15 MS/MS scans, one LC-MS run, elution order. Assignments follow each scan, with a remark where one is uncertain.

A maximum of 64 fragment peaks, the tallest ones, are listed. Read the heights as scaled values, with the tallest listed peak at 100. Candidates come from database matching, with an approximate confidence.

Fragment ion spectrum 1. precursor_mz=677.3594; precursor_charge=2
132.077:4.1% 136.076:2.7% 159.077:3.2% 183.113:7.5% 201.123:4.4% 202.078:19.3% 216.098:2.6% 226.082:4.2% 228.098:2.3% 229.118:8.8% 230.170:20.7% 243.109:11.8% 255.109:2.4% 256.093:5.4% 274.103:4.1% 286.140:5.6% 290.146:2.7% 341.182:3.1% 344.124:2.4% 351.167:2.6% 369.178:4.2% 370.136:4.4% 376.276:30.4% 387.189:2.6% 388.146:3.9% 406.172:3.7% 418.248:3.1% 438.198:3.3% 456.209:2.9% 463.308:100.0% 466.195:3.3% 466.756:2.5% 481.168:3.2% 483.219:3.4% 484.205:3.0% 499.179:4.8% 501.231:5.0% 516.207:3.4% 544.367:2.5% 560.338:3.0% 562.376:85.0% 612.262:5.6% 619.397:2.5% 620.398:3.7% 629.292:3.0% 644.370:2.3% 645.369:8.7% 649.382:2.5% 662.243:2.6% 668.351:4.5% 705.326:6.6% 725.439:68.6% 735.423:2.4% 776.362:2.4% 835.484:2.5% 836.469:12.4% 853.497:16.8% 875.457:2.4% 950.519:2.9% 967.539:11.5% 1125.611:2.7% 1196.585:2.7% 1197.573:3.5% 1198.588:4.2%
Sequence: IDGTNQYVSK[+229.1629]
Estimated probability: 0.90
Protein: Leucine--tRNA ligase (leuS, A0A0N1KSZ6)
Peak assignments: y(1) +K[+229.1629] (376.276), y(2) +S (463.308), y(3) +V (562.376), y(4) +Y (725.439), y(5) +Q (853.497), y(6) +N (967.539), y(8) +GT (1125.611), b(2) +ID (229.118), b(3) +G (286.140), b(4) +T (387.189), b(5) +N (501.231), b(6) +Q (629.292), y(3)-H2O (544.367), y(5)-H2O (835.484), y(5)-NH3 (836.469), y(5)-H2O 2+ (418.248), y(6)-NH3 (950.519), b(4)-H2O (369.178), b(5)-H2O (483.219), b(5)-NH3 (484.205), b(6)-NH3 (612.262), a(2) (201.123), GT internal (159.077), TN internal (216.098), NQ internal (243.109), DGT-H2O internal (256.093), DGT internal (274.103), DGTN internal (388.146), NQY internal (406.172), imm. Y (136.076), cleaved tag (230.170)

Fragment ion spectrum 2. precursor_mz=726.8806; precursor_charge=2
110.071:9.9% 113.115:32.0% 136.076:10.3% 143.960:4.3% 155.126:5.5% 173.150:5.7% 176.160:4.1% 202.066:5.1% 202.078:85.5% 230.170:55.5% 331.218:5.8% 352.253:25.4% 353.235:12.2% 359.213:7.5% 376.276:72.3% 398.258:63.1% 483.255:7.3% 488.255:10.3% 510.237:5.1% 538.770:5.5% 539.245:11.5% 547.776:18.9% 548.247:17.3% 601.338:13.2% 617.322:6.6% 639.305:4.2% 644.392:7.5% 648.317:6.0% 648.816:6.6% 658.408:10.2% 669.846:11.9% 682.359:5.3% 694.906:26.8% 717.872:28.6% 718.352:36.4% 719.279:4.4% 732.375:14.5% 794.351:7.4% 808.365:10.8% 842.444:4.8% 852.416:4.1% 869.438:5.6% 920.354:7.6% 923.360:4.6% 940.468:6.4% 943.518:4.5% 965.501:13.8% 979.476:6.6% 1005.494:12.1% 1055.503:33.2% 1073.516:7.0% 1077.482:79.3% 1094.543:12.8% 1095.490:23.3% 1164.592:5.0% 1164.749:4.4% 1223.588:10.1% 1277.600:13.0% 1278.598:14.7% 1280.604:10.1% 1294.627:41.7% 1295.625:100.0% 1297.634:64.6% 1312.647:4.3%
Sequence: [+229.1629]-EELMHADK[+229.1629], carrying a sodium ion in place of a proton (+21.982 Da) at an undetermined site
Estimated probability: 0.90
Peak assignments: y(1) +K[+229.1629] (376.276), y(5) (852.416), y(6) +L (965.501), y(6) 2+ (483.255), y(7) +E (1094.543), y(7) 2+ (547.776), b(1) +[+229.1629]-E (359.213), b(2) +E (488.255), b(3) +L (601.338), b(4) +M (732.375), b(5) +H (869.438), b(6) +A (940.468), b(7) +D[+21.9819] (1077.482), b(7) 2+ (539.245), y(7)-H2O 2+ (538.770), a(1) (331.218), prec-H2O 2+ (717.872), imm. H (110.071), cleaved tag (230.170)

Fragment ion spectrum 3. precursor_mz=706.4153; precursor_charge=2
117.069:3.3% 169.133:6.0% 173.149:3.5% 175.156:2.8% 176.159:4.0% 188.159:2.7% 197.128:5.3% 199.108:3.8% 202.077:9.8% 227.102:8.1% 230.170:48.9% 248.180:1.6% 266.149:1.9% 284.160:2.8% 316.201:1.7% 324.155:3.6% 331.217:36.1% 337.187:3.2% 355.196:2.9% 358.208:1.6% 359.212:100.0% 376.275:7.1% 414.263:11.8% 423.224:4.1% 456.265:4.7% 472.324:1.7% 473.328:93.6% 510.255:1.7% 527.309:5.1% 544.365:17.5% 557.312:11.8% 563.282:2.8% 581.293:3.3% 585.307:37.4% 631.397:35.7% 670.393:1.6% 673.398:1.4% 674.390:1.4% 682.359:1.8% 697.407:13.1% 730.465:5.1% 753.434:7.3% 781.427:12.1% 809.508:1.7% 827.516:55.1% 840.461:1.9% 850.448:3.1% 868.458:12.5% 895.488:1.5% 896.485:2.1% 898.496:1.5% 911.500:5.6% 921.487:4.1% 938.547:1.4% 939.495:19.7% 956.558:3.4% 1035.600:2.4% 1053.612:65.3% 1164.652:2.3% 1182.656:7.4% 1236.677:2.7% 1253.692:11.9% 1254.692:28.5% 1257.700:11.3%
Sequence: not identified

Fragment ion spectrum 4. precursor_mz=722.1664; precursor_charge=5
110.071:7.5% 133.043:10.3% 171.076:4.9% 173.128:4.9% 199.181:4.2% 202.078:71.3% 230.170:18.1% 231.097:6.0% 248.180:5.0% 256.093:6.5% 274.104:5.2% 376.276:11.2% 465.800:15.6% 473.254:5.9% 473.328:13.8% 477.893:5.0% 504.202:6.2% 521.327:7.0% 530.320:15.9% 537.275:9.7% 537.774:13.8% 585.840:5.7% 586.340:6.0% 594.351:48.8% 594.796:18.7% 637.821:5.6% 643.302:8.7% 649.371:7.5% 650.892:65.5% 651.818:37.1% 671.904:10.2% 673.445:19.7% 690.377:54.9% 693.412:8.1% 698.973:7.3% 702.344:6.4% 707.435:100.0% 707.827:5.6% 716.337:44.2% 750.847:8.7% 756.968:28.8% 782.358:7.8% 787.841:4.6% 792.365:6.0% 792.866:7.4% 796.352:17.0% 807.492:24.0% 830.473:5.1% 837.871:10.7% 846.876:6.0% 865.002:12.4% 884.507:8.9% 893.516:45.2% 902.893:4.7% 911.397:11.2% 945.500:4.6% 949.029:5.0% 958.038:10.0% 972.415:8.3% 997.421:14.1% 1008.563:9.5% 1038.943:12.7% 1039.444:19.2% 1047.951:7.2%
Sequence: K[+229.1629]YTAHDENNEC[+57.0215]TEGDTVLIQETRPLSK[+229.1629]
Estimated probability: 0.99
Protein: Small ribosomal subunit protein uS17 (rpsQ, A0A1Z3W7D3)
Peak assignments: y(1) +K[+229.1629] (376.276), y(4) +PLS (673.445), y(6) 2+ +TR (465.800), y(7) 2+ +E (530.320), y(8) 2+ +Q (594.351), y(9) 2+ +I (650.892), y(10) 2+ +L (707.435), y(11) 2+ +V (756.968), y(12) 2+ +T (807.492), y(13) 2+ +D (865.002), y(14) 2+ +G (893.516), y(15) 2+ +E (958.038), y(16) 2+ +T (1008.563), b(2) +K[+229.1629]Y (521.327), b(4) +TA (693.412), b(5) +H (830.473), b(6) +D (945.500), b(6) 2+ (473.254), b(7) 2+ +E (537.774), b(8) 2+ +N (594.796), b(9) 2+ +N (651.818), b(10) 2+ +E (716.337), b(10) 3+ (477.893), b(11) 2+ +C[+57.0215] (796.352), b(12) 2+ +T (846.876), b(13) 2+ +E (911.397), b(15) 2+ +GD (997.421), b(16) 2+ +T (1047.951), b(16) 3+ (698.973), y(8)-NH3 2+ (585.840), y(14)-H2O 2+ (884.507), y(15)-H2O 2+ (949.029), b(9)-NH3 2+ (643.302), b(10)-NH3 2+ (707.827), b(11)-NH3 2+ (787.841), b(12)-H2O 2+ (837.871), b(13)-NH3 2+ (902.893), b(16)-H2O 2+ (1038.943), TE internal (231.097), GDT-H2O internal (256.093), GDT internal (274.104), imm. H (110.071), imm. C(cam) (133.043), cleaved tag (230.170), y(8)-NH3 2+ isotope (586.340), b(16)-H2O 2+ isotope (1039.444)

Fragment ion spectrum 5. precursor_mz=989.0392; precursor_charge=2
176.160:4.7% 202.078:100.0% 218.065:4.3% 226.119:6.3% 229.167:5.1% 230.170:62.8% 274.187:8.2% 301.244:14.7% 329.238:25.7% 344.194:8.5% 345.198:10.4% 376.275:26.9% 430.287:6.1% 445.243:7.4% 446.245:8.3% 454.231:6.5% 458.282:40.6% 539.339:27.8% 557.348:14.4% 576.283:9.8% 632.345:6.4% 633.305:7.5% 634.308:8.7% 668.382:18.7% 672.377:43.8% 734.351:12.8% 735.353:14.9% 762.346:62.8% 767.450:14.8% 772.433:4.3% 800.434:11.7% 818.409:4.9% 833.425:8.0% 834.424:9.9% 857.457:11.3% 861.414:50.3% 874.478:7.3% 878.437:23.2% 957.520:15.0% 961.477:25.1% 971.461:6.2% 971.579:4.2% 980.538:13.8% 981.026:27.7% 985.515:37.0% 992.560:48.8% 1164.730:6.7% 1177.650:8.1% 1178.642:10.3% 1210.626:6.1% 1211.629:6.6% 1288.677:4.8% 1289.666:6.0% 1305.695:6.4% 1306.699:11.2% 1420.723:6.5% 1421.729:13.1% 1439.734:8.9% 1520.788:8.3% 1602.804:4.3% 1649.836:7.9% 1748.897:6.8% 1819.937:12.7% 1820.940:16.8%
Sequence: [+229.1629]-VEVN[+0.9840]QGQPQVEYK[+229.1629]
Estimated probability: 0.99
Peak assignments: y(1) +K[+229.1629] (376.275), y(2) +Y (539.339), y(3) +E (668.382), y(4) +V (767.450), y(6) +PQ (992.560), y(8) +GQ (1177.650), y(9) +Q (1305.695), y(10) +N[+0.9840] (1420.723), b(1) +[+229.1629]-V (329.238), b(2) +E (458.282), b(3) +V (557.348), b(4) +N[+0.9840] (672.377), b(5) +Q (800.434), b(6) +G (857.457), b(7) +Q (985.515), b(9) +PQ (1210.626), y(9)-NH3 (1288.677), a(1) (301.244), a(2) (430.287), a(7) (957.520), PQVE internal (454.231), cleaved tag (230.170), b(9) isotope (1211.629)

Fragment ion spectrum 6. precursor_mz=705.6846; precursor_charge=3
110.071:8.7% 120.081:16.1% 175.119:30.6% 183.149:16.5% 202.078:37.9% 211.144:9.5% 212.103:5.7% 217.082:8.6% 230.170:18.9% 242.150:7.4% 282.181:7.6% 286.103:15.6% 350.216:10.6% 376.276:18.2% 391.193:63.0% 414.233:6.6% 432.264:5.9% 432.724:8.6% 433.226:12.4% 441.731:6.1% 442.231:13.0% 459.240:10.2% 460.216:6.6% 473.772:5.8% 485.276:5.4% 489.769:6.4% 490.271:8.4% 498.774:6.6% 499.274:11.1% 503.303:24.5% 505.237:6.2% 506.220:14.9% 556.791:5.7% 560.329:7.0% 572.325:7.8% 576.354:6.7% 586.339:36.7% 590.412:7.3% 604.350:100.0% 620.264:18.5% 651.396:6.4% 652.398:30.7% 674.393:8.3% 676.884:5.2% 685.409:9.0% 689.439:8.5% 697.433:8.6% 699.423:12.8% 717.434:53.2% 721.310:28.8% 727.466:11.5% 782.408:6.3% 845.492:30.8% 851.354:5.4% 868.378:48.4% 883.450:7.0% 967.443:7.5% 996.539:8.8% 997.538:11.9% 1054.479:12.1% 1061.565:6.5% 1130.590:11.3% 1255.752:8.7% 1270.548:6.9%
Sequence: [+229.1629]-TTATIQTDSVFTNN[+0.9840]TDR
Estimated probability: 0.95
Peak assignments: y(1) +R (175.119), y(3) +TD (391.193), y(4) +N[+0.9840] (506.220), y(5) +N (620.264), y(6) +T (721.310), y(7) +F (868.378), y(8) +V (967.443), y(9) +S (1054.479), y(11) +TD (1270.548), b(2) +[+229.1629]-TT (432.264), b(3) +A (503.303), b(4) +T (604.350), b(5) +I (717.434), b(6) +Q (845.492), b(8) +TD (1061.565), y(7)-NH3 (851.354), b(4)-H2O (586.339), b(5)-H2O (699.423), b(9)-H2O (1130.590), a(4) (576.354), a(5) (689.439), TD internal (217.082), IQ internal (242.150), ATIQ internal (414.233), imm. F (120.081), cleaved tag (230.170)

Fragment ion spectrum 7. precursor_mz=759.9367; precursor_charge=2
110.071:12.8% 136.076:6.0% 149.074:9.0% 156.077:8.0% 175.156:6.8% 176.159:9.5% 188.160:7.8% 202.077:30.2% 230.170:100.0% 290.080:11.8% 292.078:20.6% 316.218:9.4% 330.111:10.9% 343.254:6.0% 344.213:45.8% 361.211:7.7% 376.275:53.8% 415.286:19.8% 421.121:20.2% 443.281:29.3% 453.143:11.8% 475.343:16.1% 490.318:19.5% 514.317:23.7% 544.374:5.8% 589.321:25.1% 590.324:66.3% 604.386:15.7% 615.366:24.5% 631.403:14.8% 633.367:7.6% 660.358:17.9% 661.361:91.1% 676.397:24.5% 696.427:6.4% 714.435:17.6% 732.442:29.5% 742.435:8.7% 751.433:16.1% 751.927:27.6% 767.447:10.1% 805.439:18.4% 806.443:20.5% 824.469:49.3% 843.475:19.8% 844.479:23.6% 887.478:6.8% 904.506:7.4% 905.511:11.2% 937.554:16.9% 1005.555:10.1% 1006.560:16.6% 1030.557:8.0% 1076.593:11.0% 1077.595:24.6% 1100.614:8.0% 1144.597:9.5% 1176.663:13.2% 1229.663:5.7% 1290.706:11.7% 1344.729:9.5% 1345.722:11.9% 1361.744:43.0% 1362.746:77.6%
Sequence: unknown

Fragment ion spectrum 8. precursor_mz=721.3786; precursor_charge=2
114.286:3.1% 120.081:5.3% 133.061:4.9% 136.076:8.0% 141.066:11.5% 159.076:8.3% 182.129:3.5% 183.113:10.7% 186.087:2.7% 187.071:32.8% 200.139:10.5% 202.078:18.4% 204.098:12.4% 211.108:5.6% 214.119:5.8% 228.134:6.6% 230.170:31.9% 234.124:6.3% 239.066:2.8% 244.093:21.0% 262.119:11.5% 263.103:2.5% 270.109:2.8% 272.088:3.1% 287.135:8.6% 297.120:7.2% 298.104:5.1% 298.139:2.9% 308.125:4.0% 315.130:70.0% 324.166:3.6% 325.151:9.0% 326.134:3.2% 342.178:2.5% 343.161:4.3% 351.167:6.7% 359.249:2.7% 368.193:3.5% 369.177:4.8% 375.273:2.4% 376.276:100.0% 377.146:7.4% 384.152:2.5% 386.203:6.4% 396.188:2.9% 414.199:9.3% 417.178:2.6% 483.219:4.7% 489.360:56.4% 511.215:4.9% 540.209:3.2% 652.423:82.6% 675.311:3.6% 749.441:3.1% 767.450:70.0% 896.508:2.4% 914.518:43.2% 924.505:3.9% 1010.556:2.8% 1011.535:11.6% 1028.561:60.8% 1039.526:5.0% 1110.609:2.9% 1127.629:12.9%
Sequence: ADQVNFDYIK[+229.1629]
Estimated probability: 0.99
Protein: UDP-N-acetylglucosamine 1-carboxyvinyltransferase (murA, A0A1Z3W4A5)
Peak assignments: y(1) +K[+229.1629] (376.276), y(2) +I (489.360), y(3) +Y (652.423), y(4) +D (767.450), y(5) +F (914.518), y(6) +N (1028.561), y(7) +V (1127.629), b(2) +AD (187.071), b(3) +Q (315.130), b(4) +V (414.199), b(6) +NF (675.311), y(1)-NH3 (359.249), y(4)-H2O (749.441), y(5)-H2O (896.508), y(6)-H2O (1010.556), y(6)-NH3 (1011.535), y(7)-NH3 (1110.609), b(3)-H2O (297.120), b(3)-NH3 (298.104), b(4)-H2O (396.188), b(5)-NH3 (511.215), a(2) (159.076), a(3) (287.135), a(4) (386.203), QV-CO internal (200.139), VN internal (214.119), QV internal (228.134), NF-CO internal (234.124), DQ internal (244.093), NF internal (262.119), FD internal (263.103), QVN internal (342.178), DQV internal (343.161), NFD internal (377.146), NFDY internal (540.209), imm. F (120.081), imm. Y (136.076), cleaved tag (230.170)

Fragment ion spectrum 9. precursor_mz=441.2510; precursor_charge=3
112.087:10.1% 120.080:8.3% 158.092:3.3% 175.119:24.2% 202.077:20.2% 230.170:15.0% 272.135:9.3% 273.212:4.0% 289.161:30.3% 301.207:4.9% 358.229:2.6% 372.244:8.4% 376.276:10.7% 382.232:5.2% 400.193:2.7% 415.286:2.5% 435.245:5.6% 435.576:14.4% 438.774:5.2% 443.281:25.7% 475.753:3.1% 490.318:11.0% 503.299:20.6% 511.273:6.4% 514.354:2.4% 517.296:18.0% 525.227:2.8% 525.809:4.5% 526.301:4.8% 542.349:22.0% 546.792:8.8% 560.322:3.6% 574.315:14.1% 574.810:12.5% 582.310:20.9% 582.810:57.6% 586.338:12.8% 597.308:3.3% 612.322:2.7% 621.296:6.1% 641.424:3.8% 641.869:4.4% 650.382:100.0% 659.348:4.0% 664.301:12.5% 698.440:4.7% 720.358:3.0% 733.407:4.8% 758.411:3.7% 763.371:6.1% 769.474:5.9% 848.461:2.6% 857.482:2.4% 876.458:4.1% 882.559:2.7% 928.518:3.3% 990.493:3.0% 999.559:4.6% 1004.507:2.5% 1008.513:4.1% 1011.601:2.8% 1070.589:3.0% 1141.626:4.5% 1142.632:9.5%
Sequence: [+229.1629]-AAAVVGALENR, carrying a sodium ion in place of a proton (+21.982 Da) at an undetermined site
Estimated probability: 0.90
Protein: OmpA family protein (EU348_05920, A0A411DK54)
Peak assignments: y(1) +R (175.119), y(2) +N (289.161), y(9) 2+ (475.753), y(10) 2+ +A (511.273), b(1) +[+229.1629]-A (301.207), b(2) +A (372.244), b(3) +A (443.281), b(4) +V (542.349), b(6) +VG (698.440), b(7) +A (769.474), b(8) +L (882.559), y(1)-NH3 (158.092), y(2)-NH3 (272.135), y(6)-NH3 (664.301), y(7)-NH3 (763.371), y(10)-NH3 (1004.507), a(1) (273.212), a(3) (415.286), a(4) (514.354), prec-H2O 3+ (435.245), prec-NH3 3+ (435.576), imm. R-NH3 (112.087), cleaved tag (230.170)

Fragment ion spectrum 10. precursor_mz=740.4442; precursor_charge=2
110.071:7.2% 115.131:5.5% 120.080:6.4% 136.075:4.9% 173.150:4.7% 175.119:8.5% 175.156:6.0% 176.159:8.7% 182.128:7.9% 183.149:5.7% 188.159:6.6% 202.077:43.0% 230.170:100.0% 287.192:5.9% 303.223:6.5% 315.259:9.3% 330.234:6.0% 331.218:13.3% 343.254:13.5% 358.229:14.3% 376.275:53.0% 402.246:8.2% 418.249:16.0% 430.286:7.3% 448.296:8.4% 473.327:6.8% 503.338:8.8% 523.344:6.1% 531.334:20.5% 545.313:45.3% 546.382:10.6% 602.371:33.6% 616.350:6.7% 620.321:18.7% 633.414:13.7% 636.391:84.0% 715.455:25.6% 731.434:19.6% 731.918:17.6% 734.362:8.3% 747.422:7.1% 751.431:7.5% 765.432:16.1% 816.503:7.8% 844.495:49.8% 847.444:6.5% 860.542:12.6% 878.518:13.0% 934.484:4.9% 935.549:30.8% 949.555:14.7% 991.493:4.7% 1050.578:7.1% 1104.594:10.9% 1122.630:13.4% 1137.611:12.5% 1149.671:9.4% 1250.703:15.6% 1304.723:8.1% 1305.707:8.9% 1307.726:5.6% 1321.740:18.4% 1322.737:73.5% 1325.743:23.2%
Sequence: [+229.1629]-TSLALEPYK[+229.1629]
Estimated probability: 0.99
Protein: LPS-assembly protein LptD (EU348_12510, A0A411DNL7); Termini: one end was not made by the enzyme
Peak assignments: y(1) +K[+229.1629] (376.275), y(3) +PY (636.391), y(4) +E (765.432), y(5) +L (878.518), y(6) +A (949.555), y(8) +SL (1149.671), b(1) +[+229.1629]-T (331.218), b(2) +S (418.249), b(3) +L (531.334), b(4) +A (602.371), b(5) +L (715.455), b(6) +E (844.495), y(4)-H2O (747.422), a(1) (303.223), a(3) (503.338), a(6) (816.503), prec-H2O 2+ (731.434), imm. Y (136.075), cleaved tag (230.170)

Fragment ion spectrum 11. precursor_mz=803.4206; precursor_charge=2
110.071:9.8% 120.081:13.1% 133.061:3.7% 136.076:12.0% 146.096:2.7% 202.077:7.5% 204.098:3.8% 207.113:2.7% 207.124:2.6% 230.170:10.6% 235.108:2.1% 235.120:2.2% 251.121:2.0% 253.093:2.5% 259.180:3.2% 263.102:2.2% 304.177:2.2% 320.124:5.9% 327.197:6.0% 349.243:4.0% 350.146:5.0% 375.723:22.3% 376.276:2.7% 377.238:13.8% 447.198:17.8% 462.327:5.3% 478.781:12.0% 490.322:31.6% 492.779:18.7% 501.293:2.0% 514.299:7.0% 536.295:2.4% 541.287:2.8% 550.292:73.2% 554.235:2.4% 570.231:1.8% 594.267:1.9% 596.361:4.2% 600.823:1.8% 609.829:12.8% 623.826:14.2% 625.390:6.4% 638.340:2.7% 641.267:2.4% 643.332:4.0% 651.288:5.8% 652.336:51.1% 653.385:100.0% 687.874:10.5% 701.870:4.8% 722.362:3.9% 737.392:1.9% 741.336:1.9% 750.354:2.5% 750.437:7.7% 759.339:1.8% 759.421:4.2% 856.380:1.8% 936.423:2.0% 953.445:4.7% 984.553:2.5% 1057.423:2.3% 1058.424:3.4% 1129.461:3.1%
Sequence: [+229.1629]-FIYPPHDFGVAN
Estimated probability: 0.90
Termini: one end was not made by the enzyme
Peak assignments: y(1) +N (133.061), y(2) +A (204.098), y(7) (759.339), y(9) +PP (953.445), b(1) +[+229.1629]-F (377.238), b(2) +I (490.322), b(3) +Y (653.385), b(4) +P (750.437), b(6) +PH (984.553), b(6) 2+ (492.779), b(7) 2+ +D (550.292), b(8) 2+ +F (623.826), b(9) 2+ +G (652.336), b(10) 2+ +V (701.870), b(11) 2+ +A (737.392), y(7)-H2O (741.336), y(9)-NH3 (936.423), b(7)-H2O 2+ (541.287), b(9)-H2O 2+ (643.332), a(1) (349.243), a(2) (462.327), a(3) (625.390), PH-CO internal (207.124), DF-CO internal (235.108), PH internal (235.120), HD internal (253.093), DF internal (263.102), DFG internal (320.124), PHD internal (350.146), PPHD internal (447.198), PHDFG internal (554.235), PPHDF internal (594.267), PPHDFG internal (651.288), imm. H (110.071), imm. F (120.081), imm. Y (136.076), cleaved tag (230.170)

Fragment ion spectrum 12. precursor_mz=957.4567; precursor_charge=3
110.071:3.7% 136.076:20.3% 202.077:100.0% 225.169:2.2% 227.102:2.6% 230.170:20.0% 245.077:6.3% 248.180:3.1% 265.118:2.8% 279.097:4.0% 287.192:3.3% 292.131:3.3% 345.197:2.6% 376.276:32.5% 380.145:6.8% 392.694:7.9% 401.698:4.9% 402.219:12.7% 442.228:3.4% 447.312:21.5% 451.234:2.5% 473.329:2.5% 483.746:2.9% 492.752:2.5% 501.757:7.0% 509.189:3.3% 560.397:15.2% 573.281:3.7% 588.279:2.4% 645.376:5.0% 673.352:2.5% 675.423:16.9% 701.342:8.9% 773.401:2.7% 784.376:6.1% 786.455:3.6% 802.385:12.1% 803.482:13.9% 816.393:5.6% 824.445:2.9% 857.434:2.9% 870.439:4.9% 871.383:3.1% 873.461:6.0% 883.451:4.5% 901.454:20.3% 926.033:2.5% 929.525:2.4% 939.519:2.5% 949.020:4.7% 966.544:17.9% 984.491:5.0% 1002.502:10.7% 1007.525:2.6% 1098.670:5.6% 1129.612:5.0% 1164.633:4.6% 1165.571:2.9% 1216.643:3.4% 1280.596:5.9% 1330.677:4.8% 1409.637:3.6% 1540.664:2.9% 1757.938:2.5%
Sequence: [+229.1629]-GN[+0.9840]GNQTVTYDEMNSYYQN[+0.9840]LAK[+229.1629]
Estimated probability: 0.98
Peak assignments: y(1) +K[+229.1629] (376.276), y(2) +A (447.312), y(3) +L (560.397), y(4) +N[+0.9840] (675.423), y(5) +Q (803.482), y(6) +Y (966.544), y(7) +Y (1129.612), y(8) +S (1216.643), y(9) +N (1330.677), b(1) +[+229.1629]-G (287.192), b(2) +N[+0.9840] (402.219), b(4) +GN (573.281), b(5) +Q (701.342), b(6) +T (802.385), b(7) +V (901.454), b(8) +T (1002.502), b(9) +Y (1165.571), b(10) +D (1280.596), b(11) +E (1409.637), b(12) +M (1540.664), y(5)-NH3 (786.455), b(6)-H2O (784.376), b(7)-H2O (883.451), b(8)-H2O (984.491), a(7) (873.461), DE internal (245.077), TY internal (265.118), YD internal (279.097), YQ internal (292.131), TYD internal (380.145), TYDE internal (509.189), imm. Y (136.076), cleaved tag (230.170)

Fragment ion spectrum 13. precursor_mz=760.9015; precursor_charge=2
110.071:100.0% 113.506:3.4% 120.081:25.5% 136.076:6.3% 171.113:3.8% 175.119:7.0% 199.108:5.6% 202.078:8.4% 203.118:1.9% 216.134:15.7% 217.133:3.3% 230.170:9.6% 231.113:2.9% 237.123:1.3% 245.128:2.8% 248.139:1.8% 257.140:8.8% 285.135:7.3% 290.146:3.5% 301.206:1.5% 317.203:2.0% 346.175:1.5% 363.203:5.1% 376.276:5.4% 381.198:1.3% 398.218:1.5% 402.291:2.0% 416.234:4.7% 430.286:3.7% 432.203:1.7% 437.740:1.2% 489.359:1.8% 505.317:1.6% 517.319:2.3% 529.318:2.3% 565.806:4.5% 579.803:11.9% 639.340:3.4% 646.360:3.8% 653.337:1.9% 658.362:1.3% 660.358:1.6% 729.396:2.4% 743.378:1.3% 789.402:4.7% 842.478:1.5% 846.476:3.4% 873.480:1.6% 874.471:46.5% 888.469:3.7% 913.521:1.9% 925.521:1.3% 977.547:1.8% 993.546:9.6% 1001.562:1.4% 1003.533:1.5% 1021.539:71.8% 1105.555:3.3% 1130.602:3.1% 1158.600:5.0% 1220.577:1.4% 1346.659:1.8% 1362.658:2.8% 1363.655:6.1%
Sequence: [+229.1629]-ADLMEVITEDR
Estimated probability: 0.85
Other possibilities: something else, probability 0.15
Protein: DUF4349 domain-containing protein (EU348_09305, A0A411DM02)
Peak assignments: y(1) +R (175.119), y(2) +D (290.146), y(9) (1105.555), y(10) +D (1220.577), b(1) +[+229.1629]-A (301.206), b(2) +D (416.234), b(3) +L (529.318), b(4) +M (660.358), b(5) +E (789.402), b(6) +V (888.469), b(7) +I (1001.562), b(10) +TED (1346.659), cleaved tag (230.170)

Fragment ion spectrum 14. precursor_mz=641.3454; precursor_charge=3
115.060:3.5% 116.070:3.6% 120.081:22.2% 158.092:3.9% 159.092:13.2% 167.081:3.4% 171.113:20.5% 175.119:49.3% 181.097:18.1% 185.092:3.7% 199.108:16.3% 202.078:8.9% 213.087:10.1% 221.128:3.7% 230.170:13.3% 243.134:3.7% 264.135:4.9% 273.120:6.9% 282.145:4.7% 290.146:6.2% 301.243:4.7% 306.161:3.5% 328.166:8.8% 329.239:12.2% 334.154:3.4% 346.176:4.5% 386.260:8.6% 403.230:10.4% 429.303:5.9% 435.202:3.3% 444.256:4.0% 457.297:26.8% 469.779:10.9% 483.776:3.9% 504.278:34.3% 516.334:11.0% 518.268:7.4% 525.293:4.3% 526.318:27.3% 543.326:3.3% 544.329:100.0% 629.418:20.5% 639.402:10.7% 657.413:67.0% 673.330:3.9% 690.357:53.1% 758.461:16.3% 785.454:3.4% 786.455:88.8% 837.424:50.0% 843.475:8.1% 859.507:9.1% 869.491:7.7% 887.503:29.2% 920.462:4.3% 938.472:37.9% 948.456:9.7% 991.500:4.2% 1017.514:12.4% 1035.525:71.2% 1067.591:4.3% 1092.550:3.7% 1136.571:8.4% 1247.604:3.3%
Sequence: [+229.1629]-VSQLTQ[+0.9840]RSNQFLN[+0.9840]R
Estimated probability: 0.40
Other possibilities: [+229.1629]-VSQLTQ[+0.9840]RSNQFN[+0.9840]LR, probability 0.25; something else, probability 0.35
These differ by one swap of neighbours.
Peak assignments (best match): y(1) +R (175.119), y(2) +N[+0.9840] (290.146), y(3) +L (403.230), y(8) (1035.525), y(8) 2+ (518.268), b(1) +[+229.1629]-V (329.239), b(3) +SQ (544.329), b(4) +L (657.413), b(5) +T (758.461), b(6) +Q[+0.9840] (887.503), y(1)-NH3 (158.092), y(2)-NH3 (273.120), y(8)-H2O (1017.514), y(10)-H2O (1247.604), b(3)-H2O (526.318), b(4)-H2O (639.402), b(6)-H2O (869.491), a(1) (301.243), a(3) (516.334), a(4) (629.418), a(6) (859.507), imm. F (120.081), cleaved tag (230.170)

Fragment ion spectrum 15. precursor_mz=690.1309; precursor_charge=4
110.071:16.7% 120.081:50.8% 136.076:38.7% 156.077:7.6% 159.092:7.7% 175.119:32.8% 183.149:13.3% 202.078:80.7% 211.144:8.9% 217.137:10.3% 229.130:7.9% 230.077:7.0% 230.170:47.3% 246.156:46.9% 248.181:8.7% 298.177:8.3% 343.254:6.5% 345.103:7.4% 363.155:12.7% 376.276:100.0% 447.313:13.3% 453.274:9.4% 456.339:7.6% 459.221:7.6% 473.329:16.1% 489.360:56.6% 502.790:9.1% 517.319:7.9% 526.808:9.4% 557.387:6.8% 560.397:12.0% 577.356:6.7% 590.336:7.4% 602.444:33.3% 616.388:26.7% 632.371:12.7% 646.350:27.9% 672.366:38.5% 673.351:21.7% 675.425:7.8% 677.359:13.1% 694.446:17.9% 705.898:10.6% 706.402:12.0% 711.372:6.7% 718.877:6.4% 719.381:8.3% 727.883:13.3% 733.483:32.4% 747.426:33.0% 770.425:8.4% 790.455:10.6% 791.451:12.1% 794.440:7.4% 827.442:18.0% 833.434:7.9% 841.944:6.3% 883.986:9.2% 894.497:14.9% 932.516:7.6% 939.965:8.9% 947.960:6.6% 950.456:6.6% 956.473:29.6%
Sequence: unknown

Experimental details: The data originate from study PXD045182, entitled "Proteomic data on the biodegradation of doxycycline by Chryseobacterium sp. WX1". Taxon: Chryseobacterium sp. P567. Sample details: strain: WX1; material: cells; time: 24 h; medium: doxycycline degradation medium. Proteins were cut into peptides with trypsin. The instrument was Orbitrap Exploris 480, and the fragmentation method was HCD.